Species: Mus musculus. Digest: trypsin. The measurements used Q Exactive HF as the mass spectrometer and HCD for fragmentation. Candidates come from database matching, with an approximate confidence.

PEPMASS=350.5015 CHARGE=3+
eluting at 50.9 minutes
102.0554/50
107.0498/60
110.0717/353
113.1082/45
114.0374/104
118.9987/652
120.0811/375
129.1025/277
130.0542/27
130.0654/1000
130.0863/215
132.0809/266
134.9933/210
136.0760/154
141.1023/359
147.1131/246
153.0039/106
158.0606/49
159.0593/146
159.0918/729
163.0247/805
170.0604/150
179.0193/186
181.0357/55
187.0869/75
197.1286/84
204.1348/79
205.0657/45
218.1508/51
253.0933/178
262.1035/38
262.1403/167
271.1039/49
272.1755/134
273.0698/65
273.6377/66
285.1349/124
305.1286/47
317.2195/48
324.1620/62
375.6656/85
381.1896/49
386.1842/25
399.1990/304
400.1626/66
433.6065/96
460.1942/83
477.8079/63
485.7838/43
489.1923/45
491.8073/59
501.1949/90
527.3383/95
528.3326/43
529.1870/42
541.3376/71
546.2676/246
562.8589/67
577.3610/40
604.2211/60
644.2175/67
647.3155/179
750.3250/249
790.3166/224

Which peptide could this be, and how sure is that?
LWCTFHDK
How sure: almost certain, 99%

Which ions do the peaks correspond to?
imm(W) = 159.0918 | imm(F) = 120.0811 | imm(H) = 110.0717 | y3 = 399.1990 | y1-H2O = 129.1025 | y6 = 750.3250 | y1 = 147.1131 | y4 = 546.2676 | y1-NH3 = 130.0863 | y5 = 647.3155 | y2 = 262.1403 | a2 = 272.1755 | y6^2 = 375.6656 | y7-NH3^2 = 460.1942 | int. FHD = 400.1626 | y4^2 = 273.6377 | y5^2 = 324.1620 | y3-H2O = 381.1896 | int. CTFH = 489.1923 | int. TFH = 386.1842

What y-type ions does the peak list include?
y1, y2, y3, y4, y5 and y6.

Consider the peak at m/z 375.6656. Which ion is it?
At m/z 375.6656 the ion is y6^2, which denotes the last 6 residues (CTFHDK), charge 2+.

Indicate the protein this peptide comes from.
Aldo-keto reductase family 1 member B1 (Akr1b1, P45376), residues 79 to 86.